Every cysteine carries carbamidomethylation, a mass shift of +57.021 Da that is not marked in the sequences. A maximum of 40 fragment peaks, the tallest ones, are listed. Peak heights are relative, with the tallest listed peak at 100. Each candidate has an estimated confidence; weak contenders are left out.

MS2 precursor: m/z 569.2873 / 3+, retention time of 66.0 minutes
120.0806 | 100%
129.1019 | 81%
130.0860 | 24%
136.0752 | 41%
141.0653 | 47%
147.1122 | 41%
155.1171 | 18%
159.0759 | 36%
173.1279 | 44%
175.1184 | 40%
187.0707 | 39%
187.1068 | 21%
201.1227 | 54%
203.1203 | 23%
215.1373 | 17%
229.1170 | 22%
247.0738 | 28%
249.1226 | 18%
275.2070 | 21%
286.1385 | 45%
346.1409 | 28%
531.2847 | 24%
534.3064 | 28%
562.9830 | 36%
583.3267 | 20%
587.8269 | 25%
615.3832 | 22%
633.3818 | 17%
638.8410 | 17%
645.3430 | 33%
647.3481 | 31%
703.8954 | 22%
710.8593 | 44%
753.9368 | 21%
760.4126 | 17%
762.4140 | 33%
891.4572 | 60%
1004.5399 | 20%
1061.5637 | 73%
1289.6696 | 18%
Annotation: 129.1019: y(1)-H2O | 130.0860: y(1)-NH3 | 147.1122: y(1) | 159.0759: a(2) | 187.0707: b(2) | 201.1227: int DL-CO | 229.1170: int DL | 247.0738: int MD | 275.2070: y(2) | 286.1385: b(3) | 346.1409: int DVM | 531.2847: y(9)^2 | 534.3064: y(4) | 587.8269: y(10)^2 | 645.3430: y(11)^2 | 710.8593: y(12)^2 | 762.4140: y(6) | 891.4572: y(7) | 1004.5399: y(8) | 1061.5637: y(9) | 1289.6696: y(11)
Match: ADVMDLGLEEVCVKK [high]
Formula: C72H124N18O25S2; Mass error: -1.5 ppm; Matched intensity: 58%; Backbone bonds with an ion: 11 of 14; Measured neutral mass: 1704.840 Da

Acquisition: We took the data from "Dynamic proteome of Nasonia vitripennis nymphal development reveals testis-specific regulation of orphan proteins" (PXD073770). The analysed material came from Nasonia vitripennis. Protease used: trypsin. Data were collected on Q Exactive HF.